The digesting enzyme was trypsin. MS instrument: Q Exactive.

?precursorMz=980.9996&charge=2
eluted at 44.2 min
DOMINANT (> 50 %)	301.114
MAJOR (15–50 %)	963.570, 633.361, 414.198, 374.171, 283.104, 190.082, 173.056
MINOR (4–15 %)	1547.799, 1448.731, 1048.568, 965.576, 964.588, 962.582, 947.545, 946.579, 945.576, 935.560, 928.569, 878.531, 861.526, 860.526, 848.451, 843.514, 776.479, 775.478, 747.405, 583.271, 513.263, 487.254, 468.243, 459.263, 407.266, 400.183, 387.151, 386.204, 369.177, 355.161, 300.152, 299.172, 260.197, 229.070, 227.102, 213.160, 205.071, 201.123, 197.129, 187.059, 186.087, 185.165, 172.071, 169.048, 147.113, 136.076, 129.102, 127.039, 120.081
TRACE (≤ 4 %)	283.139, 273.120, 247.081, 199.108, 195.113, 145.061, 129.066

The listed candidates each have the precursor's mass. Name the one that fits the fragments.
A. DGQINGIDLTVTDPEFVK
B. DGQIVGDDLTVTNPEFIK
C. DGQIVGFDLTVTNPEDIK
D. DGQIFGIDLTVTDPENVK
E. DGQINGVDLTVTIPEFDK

Final answer: B, DGQIVGDDLTVTNPEFIK.

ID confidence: confident, 99%
Ion assignments: 120.08 [F immonium], 129.10 [y1-H2O], 145.06 [a2], 147.11 [y1], 173.06 [b2], 185.17 [int. IV-CO], 186.09 [int. GQ], 199.11 [int. PE-CO], 201.12 [int. TV], 213.16 [int. IV], 227.10 [int. PE], 260.20 [y2], 273.12 [a3], 283.10 [b3-H2O], 299.17 [int. GQI], 301.11 [b3], 374.17 [int. PEF], 386.20 [a4], 387.15 [int. VGDD], 407.27 [y3], 414.20 [b4], 487.25 [int. PEFI], 513.26 [b5], 633.36 [y5], 747.41 [y6], 848.45 [y7], 1048.57 [y9], 1448.73 [y13], 1547.80 [y14]